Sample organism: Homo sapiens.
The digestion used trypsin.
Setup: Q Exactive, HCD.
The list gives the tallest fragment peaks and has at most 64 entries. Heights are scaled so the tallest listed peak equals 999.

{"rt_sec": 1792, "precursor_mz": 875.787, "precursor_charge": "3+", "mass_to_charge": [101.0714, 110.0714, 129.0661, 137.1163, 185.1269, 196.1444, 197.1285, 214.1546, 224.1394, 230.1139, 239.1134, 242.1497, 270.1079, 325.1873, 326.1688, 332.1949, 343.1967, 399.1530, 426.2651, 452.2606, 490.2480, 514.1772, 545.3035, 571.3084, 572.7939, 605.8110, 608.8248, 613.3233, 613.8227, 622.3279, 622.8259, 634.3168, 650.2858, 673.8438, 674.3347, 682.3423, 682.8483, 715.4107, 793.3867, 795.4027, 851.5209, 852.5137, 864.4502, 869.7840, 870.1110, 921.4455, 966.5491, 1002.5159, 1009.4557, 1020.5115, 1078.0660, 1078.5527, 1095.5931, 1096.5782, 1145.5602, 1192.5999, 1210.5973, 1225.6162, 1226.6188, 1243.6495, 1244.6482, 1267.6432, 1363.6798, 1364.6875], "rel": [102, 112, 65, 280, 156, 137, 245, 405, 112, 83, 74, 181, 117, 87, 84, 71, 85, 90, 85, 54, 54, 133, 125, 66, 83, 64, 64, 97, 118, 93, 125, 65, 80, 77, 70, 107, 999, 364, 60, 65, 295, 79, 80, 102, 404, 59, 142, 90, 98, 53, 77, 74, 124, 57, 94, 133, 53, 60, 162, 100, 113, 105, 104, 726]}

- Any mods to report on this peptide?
  Yes, report a heavy SILAC label on K10, a heavy SILAC label on K17 and a heavy SILAC label on R23.

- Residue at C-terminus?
  Residue: arginine (R).

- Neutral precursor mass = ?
  With 1.00728 as the proton mass, (m/z − 1.00728) × 3 = 2624.339 Da.

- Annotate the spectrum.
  {"y1 +R[Label:13C(6)15N(4)]": 185.1269, "y2 +F": 332.1949, "y4 +NV": 545.3035, "y6 +GI": 715.4107, "y7 +K[Label:13C(6)15N(2)]": 851.5209, "y7(2+)": 426.2651, "y8 +D": 966.5491, "y9 +E": 1095.5931, "y10(2+) +D": 605.8110, "y11 +G": 1267.6432, "y11(2+)": 634.3168, "y12 +P": 1364.6875, "y12(2+)": 682.8483, "y19(2+)": 1078.0660, "y21(2+) +TQ": 1192.5999, "y21(3+)": 795.4027, "b2 +QL": 242.1497, "b3 +T": 343.1967, "y9-NH3": 1078.5527, "y12-H2O(2+)": 673.8438, "y12-NH3(2+)": 674.3347, "b2-H2O": 224.1394, "b3-H2O": 325.1873, "b3-NH3": 326.1688, "b7-NH3": 793.3867, "b9-NH3": 1009.4557, "b10-NH3": 1145.5602, "b10-H2O(2+)": 572.7939, "b11-H2O": 1243.6495, "b11-NH3": 1244.6482, "b11-H2O(2+)": 622.3279, "b11-NH3(2+)": 622.8259, "a1": 101.0714, "a2": 214.1546, "precursor-H2O(3+)": 869.7840, "precursor-NH3(3+)": 870.1110, "internal-VP": 197.1285, "internal-TQ": 230.1139, "internal-TH": 239.1134, "internal-PGD": 270.1079, "internal-PGDE": 399.1530, "internal-TDK[Label:13C(6)15N(2)]V": 452.2606, "internal-HTDK[Label:13C(6)15N(2)]": 490.2480, "internal-PGDED": 514.1772, "internal-PGDEDK[Label:13C(6)15N(2)]": 650.2858, "immonium H": 110.0714}

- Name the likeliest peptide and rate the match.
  {"QLTQTTHTDK[Label:13C(6)15N(2)]VPGDEDK[Label:13C(6)15N(2)]GINVFR[Label:13C(6)15N(4)]": 0.99}